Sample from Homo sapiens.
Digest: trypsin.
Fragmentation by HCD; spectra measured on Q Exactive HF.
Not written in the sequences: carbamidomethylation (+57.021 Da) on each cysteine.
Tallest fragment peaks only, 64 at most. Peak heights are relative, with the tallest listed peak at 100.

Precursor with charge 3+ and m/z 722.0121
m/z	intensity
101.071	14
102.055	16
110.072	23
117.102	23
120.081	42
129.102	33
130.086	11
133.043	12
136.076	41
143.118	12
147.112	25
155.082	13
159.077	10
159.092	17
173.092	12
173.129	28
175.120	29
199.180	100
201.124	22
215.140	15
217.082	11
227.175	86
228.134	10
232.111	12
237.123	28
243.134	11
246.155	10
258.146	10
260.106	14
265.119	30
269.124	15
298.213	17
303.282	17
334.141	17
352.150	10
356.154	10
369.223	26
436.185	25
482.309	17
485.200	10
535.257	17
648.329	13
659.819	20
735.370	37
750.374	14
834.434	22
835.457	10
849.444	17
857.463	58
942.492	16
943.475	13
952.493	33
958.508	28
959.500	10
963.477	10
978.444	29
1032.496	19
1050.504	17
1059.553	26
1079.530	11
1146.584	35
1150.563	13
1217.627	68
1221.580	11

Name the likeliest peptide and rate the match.
MTANSVLEPGNSEVSLVCEK [very strong, 99%]

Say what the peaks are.
imm(E) at 102.055; y1-18 at 129.102; y1-17 at 130.086; imm(C(cam)) at 133.043; y1 at 147.112; y2-18 at 258.146; y3 at 436.185; y4 at 535.257; y5 at 648.329; y12^2 at 659.819; y6 at 735.370; y7 at 834.434; y8 at 963.477; y9-18 at 1032.496; y9 at 1050.504; y11 at 1221.580
Apparently also in the isolation window: LLASTTPEEILEK, charge 2, m/z 722.40; its peaks: b2 at 227.175; b3 at 298.213; y7 at 857.463; y8 at 958.508; y9 at 1059.553; y10 at 1146.584; y11 at 1217.627